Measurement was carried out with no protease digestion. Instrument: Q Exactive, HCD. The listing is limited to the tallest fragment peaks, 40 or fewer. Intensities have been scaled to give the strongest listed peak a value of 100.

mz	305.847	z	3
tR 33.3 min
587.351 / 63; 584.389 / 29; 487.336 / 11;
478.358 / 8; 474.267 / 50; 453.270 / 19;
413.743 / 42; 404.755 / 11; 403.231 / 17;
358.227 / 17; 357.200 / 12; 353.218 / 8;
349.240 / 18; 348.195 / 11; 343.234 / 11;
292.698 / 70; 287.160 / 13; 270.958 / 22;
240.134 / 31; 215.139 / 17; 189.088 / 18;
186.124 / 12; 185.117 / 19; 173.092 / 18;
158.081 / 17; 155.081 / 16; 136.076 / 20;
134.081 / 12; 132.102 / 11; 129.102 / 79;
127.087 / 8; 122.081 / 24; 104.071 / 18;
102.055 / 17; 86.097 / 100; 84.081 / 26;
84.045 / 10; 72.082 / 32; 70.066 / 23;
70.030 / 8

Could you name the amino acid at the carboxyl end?
It is leucine or isoleucine (L/I).

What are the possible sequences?
AEKLARDL [98%]

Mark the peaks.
{"84.045": "immonium E-H2O", "84.081": "immonium K-NH3", "86.097": "immonium L/I", "102.055": "immonium E", "132.102": "y1+", "173.092": "a2+", "358.227": "y6++", "403.231": "y3+", "413.743": "y7-H2O++", "474.267": "y4+", "587.351": "y5+"}

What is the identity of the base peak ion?
That's immonium L/I at m/z 86.097, in other words the immonium ion of leucine or isoleucine.

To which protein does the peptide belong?
Cell division control protein 42 homolog (CDC42, P60953), residues 142 to 149.